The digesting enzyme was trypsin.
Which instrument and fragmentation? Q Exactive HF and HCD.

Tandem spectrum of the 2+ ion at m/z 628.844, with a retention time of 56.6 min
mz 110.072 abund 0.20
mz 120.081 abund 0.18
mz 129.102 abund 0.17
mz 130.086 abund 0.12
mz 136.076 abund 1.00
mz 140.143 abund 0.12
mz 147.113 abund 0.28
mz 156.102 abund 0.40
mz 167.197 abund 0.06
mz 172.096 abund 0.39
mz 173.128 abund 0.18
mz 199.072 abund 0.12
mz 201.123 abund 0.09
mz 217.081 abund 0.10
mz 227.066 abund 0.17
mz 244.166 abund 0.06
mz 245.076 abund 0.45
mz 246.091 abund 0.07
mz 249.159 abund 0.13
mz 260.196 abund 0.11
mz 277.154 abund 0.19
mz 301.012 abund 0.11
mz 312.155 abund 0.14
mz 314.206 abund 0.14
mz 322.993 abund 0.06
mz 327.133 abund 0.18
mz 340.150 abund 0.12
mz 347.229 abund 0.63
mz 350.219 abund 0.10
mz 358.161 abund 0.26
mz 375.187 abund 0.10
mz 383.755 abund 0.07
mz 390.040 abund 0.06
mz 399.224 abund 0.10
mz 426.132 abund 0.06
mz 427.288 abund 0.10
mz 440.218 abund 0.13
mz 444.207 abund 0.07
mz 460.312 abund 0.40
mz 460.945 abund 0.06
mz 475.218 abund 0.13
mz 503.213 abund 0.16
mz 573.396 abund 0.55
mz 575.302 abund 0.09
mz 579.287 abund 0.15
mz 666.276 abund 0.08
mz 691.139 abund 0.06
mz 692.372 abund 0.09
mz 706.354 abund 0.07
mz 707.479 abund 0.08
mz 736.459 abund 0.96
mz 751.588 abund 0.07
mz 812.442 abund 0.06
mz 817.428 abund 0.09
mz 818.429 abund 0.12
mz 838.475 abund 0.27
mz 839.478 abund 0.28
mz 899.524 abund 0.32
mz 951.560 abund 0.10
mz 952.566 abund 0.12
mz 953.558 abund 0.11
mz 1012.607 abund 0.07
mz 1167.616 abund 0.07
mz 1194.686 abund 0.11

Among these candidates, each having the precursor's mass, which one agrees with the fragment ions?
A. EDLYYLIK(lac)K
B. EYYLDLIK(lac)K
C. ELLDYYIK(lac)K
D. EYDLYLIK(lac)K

EDLYYLIK(lac)K, choice A. Counting the matched b and y ions gives 9 for A, 4 for B, 3 for C and 5 for D.

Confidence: fairly high, 90%
Fragment annotation: {"136.076": "imm. Y", "736.459": "y5", "347.229": "y2", "573.396": "y4", "245.076": "b2", "460.312": "y3", "899.524": "y6", "147.113": "y1", "358.161": "b3", "277.154": "internal LY", "327.133": "internal YY", "129.102": "y1-H2O", "227.066": "b2-H2O", "503.213": "b4-H2O", "314.206": "internal IK(lac)", "249.159": "internal LY-CO", "440.218": "internal LYY", "130.086": "y1-NH3", "340.150": "b3-H2O", "427.288": "internal LIK(lac)", "217.081": "a2", "666.276": "b5-H2O", "1012.607": "y7"}